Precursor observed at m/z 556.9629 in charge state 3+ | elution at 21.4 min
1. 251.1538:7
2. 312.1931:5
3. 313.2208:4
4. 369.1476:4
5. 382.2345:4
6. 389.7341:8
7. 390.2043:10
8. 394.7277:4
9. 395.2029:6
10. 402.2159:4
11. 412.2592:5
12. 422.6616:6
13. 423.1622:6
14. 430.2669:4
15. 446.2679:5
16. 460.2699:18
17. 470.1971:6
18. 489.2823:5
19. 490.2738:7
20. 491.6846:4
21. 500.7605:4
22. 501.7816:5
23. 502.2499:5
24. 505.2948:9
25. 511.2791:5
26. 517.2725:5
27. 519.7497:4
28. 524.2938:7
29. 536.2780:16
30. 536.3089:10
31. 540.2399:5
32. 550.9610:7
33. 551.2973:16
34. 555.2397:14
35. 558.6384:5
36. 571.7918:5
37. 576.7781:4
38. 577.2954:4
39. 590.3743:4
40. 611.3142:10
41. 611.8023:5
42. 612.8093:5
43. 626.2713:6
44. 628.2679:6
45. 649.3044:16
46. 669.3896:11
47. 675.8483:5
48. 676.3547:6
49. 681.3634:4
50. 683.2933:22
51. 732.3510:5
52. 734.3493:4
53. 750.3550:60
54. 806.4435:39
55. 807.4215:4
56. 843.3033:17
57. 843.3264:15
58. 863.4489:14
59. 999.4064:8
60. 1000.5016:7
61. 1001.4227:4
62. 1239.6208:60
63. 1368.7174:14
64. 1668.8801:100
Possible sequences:
* TSLKPAAHLTC(cam)VGASR, 0.99
PTMs: carbamidomethylation on C11 | Formula: C70H121N23O22S | Theoretical neutral mass: 1667.8777 Da | Mass error: -6.5 ppm | Share of listed intensity explained: 63% | Bond coverage: 9 of 15 | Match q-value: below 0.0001 | Source protein: Methylenetetrahydrofolate reductase (CCNA_02224, A0A0H3C9A8) | Residues: 81-96 | Organism: Caulobacter vibrioides | Order taken from the database: T1-K4, G13-R16
Peaks accounted for:
390.2043 → y4
394.7277 → b8-H2O^2
412.2592 → b4-H2O
430.2669 → b4
460.2699 → b9^2
489.2823 → y5
490.2738 → internal-PAAHL
500.7605 → y9^2
501.7816 → b10-H2O^2
536.2780 → y10^2
550.9610 → p-H2O^3
551.2973 → p-NH3^3
571.7918 → y11^2
611.3142 → y12-H2O^2
611.8023 → y12-NH3^2
649.3044 → y6
669.3896 → b7
675.8483 → y13-NH3^2
676.3547 → y13-NH3^2 isotope
732.3510 → y7-H2O
750.3550 → y7
806.4435 → b8
863.4489 → y8
1000.5016 → y9
1239.6208 → y12
1668.8801 → p

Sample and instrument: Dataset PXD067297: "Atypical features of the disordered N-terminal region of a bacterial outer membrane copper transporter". This one is from Caulobacter vibrioides NA1000. The sample: strain: NA1000; medium: PYE. Protease: trypsin. Spectrometer: timsTOF Pro.